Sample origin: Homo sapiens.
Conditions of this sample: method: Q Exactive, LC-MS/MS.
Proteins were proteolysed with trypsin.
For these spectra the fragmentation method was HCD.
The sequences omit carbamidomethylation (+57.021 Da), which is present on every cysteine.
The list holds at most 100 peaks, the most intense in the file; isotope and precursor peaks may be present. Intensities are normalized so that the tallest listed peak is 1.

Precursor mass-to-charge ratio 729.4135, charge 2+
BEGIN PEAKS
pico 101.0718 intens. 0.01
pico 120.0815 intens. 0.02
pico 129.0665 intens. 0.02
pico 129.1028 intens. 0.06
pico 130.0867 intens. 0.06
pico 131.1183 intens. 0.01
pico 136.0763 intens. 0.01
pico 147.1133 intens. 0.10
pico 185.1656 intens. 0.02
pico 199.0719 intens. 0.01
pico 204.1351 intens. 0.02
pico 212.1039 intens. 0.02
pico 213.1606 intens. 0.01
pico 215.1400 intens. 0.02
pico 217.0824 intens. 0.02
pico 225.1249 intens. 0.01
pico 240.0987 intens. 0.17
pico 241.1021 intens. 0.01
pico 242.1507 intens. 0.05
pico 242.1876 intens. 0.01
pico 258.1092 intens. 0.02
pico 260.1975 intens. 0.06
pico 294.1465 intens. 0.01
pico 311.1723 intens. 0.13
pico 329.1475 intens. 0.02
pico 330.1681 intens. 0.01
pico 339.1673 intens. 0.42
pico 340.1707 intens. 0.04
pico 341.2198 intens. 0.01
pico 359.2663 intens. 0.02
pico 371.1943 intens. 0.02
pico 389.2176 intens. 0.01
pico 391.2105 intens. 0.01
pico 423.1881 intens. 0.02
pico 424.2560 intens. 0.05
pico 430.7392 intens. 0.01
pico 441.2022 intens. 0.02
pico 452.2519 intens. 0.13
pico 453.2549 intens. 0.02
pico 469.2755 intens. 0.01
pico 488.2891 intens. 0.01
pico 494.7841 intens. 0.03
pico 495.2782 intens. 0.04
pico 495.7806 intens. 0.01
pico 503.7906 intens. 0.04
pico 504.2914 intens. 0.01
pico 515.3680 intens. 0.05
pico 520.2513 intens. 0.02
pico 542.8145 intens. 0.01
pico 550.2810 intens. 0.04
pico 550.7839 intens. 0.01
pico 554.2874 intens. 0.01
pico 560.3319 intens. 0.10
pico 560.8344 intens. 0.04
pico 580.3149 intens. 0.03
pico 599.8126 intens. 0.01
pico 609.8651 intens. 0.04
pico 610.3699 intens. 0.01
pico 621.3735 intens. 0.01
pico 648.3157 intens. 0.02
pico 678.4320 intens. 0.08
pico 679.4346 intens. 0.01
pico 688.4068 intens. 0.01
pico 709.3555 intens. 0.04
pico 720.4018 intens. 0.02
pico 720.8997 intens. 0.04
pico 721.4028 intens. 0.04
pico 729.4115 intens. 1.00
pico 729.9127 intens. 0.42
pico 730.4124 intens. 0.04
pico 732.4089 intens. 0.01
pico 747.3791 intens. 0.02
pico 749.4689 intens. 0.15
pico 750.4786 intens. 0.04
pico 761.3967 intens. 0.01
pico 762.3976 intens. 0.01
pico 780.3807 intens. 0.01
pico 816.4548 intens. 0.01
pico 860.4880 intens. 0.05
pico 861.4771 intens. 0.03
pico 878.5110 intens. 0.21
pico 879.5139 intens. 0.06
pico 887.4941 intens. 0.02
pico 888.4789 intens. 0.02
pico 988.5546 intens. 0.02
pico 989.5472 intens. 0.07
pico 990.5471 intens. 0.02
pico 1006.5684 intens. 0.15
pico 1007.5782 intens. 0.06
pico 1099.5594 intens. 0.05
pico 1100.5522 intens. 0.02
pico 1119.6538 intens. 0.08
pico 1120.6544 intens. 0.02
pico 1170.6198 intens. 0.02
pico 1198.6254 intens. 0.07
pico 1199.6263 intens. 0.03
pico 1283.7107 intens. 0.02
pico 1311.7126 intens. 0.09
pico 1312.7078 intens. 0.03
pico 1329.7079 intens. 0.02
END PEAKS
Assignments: y(1) 147.1133; y(2) 260.1975; y(3) 359.2663; y(4) 515.3680; y(5) 678.4320; y(6) 749.4689; y(7) 878.5110; y(8) 1006.5684; y(8)++ 503.7906; y(9) 1119.6538; y(9)++ 560.3319; y(10)++ 609.8651; b(2) 240.0987; b(3) 339.1673; b(4) 452.2519; b(5) 580.3149; b(6) 709.3555; b(9) 1099.5594; b(9)++ 550.2810; b(10) 1198.6254; b(10)++ 599.8126; b(11) 1311.7126; y(1)-H2O 129.1028; y(1)-NH3 130.0867; y(2)-H2O 242.1876; y(8)-H2O 988.5546; y(8)-NH3 989.5472; y(8)-H2O++ 494.7841; y(8)-NH3++ 495.2782; a(2) 212.1039; a(3) 311.1723; a(4) 424.2560; a(11) 1283.7107; precursor-H2O++ 720.4018; precursor-NH3++ 720.8997; precursor++ 729.4115; VL-CO internal 185.1656; VL internal 213.1606; LQ internal 242.1507; QE internal 258.1092; QEA internal 329.1475; QVL internal 341.2198; LQE internal 371.1943; AYR internal 391.2105; QVLQ internal 469.2755; EAYR internal 520.2513; immonium Q 101.0718; immonium Y 136.0763; b(2) isotope 241.1021; b(3) isotope 340.1707; b(4) isotope 453.2549; y(8)-NH3++ isotope 495.7806; y(8)++ isotope 504.2914; b(9)++ isotope 550.7839; y(9)++ isotope 560.8344; y(10)++ isotope 610.3699; y(5) isotope 679.4346; precursor-NH3++ isotope 721.4028; precursor++ isotope 729.9127; precursor++ 2nd isotope 730.4124; y(6) isotope 750.4786; y(7) isotope 879.5139; y(8)-NH3 isotope 990.5471; y(8) isotope 1007.5782; y(9) isotope 1120.6544; b(10) isotope 1199.6263; b(11) isotope 1312.7078
Assignment: (pyro)-QQVLQEAYRVLK
Chance of being right: 0.99
Mods: cyclisation to pyroglutamate on the N-terminus | Formula: C66H108N18O19 | Intensity explained: 90% | Backbone bonds with an ion: 10 of 11 | Protein match: Arsenite methyltransferase (AS3MT, Q9HBK9) | Taxon: Homo sapiens | Measured neutral mass: 1456.812 Da | Stretches of unproven order: Q1-Q2